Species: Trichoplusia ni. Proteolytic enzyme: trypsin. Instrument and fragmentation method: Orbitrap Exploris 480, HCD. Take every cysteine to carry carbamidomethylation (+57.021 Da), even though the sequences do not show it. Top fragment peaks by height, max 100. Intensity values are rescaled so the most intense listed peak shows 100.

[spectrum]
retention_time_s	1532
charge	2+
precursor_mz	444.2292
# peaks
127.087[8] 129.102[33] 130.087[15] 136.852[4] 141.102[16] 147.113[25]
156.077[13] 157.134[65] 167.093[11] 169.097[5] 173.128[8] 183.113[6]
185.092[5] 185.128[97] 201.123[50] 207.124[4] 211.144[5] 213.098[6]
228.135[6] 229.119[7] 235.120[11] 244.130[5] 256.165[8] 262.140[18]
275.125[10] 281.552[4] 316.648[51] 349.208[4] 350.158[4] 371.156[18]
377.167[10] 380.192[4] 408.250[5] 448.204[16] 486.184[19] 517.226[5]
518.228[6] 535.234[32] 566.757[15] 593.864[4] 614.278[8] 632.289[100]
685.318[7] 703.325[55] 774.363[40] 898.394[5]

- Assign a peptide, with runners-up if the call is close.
  LAAPSAN[Deamidated]DK
Certainty: near certain

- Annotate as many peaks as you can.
  632.289: y6
185.128: b2
157.134: a2
703.325: y7
316.648: y6^2+
774.363: y8
129.102: y1-18
535.234: y5
147.113: y1
486.184: internal PSAN[Deamidated]D
371.156: internal PSAN[Deamidated]
262.140: y2
141.102: internal AP-28
448.204: y4
130.087: y1-17
377.167: y3
256.165: b3
614.278: y6-18
685.318: y7-18
517.226: y5-18
169.097: internal AP
185.092: internal PS
244.130: y2-18

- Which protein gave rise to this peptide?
  RNA-binding protein with serine-rich domain 1-A-like isoform X1 (LOC113498912, A0A7E5W2Y7), residues 115 to 123.